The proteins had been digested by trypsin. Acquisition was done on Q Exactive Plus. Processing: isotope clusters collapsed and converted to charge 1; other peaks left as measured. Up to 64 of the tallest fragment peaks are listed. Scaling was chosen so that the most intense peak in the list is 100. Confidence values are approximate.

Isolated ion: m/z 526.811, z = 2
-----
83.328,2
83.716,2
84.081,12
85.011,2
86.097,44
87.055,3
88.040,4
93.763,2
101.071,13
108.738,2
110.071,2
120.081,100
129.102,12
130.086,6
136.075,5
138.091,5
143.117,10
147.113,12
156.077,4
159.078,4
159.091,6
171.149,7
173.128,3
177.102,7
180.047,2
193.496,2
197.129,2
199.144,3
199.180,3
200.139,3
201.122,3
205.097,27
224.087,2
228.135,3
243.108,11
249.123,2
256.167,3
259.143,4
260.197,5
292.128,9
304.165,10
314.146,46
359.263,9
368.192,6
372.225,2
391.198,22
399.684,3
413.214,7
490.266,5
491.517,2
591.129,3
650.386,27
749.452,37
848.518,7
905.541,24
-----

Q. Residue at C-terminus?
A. Lysine, i.e. K.

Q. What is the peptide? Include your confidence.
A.
1. FGVVYQVIK [high]

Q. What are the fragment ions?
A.
147.113 y1+
260.197 y2+
359.263 y3+
650.386 y5+
749.452 y6+
848.518 y7+
905.541 y8+
205.097 b2+
304.165 b3+
129.102 y1-H2O+
130.086 y1-NH3+
177.102 a2+
171.149 internal VV-CO
199.144 internal VV
200.139 internal QV-CO
228.135 internal QV
256.167 internal GVV
292.128 internal YQ
391.198 internal VYQ
490.266 internal VVYQ
84.081 imm(K-NH3)
86.097 imm(L/I)
101.071 imm(Q)
120.081 imm(F)
136.075 imm(Y)

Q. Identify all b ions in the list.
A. b2 and b3.

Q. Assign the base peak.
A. Assignment for m/z 120.081: imm(F), i.e. the immonium ion of phenylalanine.

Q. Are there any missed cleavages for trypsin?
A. None present.

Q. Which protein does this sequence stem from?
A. Iron complex outermembrane recepter protein (SAMN05444388_11291, A0A1M5TY00), residues 565 to 573.